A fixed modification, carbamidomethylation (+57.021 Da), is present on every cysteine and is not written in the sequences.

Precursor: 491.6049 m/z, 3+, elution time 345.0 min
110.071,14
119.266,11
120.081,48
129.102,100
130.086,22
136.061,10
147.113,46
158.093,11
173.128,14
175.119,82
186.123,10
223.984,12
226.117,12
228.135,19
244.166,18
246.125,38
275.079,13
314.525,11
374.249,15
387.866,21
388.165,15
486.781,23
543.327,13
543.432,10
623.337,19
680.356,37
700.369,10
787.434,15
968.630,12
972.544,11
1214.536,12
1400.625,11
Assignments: 175.119: y1; 374.249: y3; 244.166: y4²⁺; 787.434: y7; 972.544: y9; 486.781: y9²⁺; 543.327: y10²⁺; 623.337: y11²⁺; 680.356: y12²⁺; 228.135: b2; 388.165: b3; 158.093: y1-NH3
Match: INCIGKDNAIAKR [0.99]
Modified residues: only the fixed ones
Molecular formula: C61H109N21O19S
Monoisotopic mass: 1471.7929 Da
Precursor error: -0.0 ppm
Matched intensity: 39%
Bond coverage: 8 of 12
Source protein: Lethal giant larvae homologue 2 domain-containing protein (TRIADDRAFT_31093, B3S8G3)
Location: 831-843

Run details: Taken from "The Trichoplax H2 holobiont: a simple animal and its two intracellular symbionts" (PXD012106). The biological material was derived from Trichoplax sp. H2. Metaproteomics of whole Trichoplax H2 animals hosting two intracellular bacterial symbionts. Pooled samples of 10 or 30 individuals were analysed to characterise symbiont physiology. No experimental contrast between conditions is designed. Protein digestion was performed with trypsin. Measured on Q Exactive (HCD).